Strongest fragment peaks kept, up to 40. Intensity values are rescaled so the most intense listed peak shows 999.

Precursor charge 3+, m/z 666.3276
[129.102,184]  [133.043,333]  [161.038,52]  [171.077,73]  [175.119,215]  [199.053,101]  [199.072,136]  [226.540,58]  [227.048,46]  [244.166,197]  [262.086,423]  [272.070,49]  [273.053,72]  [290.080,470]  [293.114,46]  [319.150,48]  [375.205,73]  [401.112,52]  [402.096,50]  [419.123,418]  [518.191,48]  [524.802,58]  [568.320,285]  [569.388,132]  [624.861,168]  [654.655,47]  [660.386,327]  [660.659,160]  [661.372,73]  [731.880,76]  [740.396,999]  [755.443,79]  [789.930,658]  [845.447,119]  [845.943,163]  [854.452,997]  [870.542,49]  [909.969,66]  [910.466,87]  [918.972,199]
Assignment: C(cam)EEVC(cam)AISHRGEPIAIR
Estimated probability: 99%
PTMs: carbamidomethylation on C1 and carbamidomethylation on C5 | Calculated mass: 1995.9619 Da | Precursor mass error: -0.4 ppm | Matched intensity: 80% | Backbone bonds with an ion: 10 of 16 | Taxon: Fervidobacterium pennivorans | Observed mass: 1995.961 Da | Order taken from the database: H9-R10, G11-I16
Fragment assignments:
[129.102,184][n/a]  [133.043,333][a1]  [161.038,52][n/a]  [171.077,73][n/a]  [175.119,215][y1]  [199.053,101][n/a]  [199.072,136][n/a]  [226.540,58][n/a]  [227.048,46][n/a]  [244.166,197][n/a]  [262.086,423][a2]  [272.070,49][b2-H2O]  [273.053,72][n/a]  [290.080,470][b2]  [293.114,46][n/a]  [319.150,48][n/a]  [375.205,73][n/a]  [401.112,52][b3-H2O]  [402.096,50][n/a]  [419.123,418][b3]  [518.191,48][b4]  [524.802,58][y9 2+]  [568.320,285][y10 2+]  [569.388,132][n/a]  [624.861,168][y11 2+]  [654.655,47][n/a]  [660.386,327][y12 2+]  [660.659,160][n/a]  [661.372,73][n/a]  [731.880,76][y13-NH3 2+]  [740.396,999][y13 2+]  [755.443,79][y7]  [789.930,658][y14 2+]  [845.447,119][y15-H2O 2+]  [845.943,163][y15-NH3 2+]  [854.452,997][y15 2+]  [870.542,49][n/a]  [909.969,66][y16-H2O 2+]  [910.466,87][y16-NH3 2+]  [918.972,199][y16 2+]

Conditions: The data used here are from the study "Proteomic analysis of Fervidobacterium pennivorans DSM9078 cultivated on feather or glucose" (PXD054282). Material from Fervidobacterium pennivorans DSM 9078 was analysed. Cleaved with trypsin. The mass spectrometer was Orbitrap Exploris 480.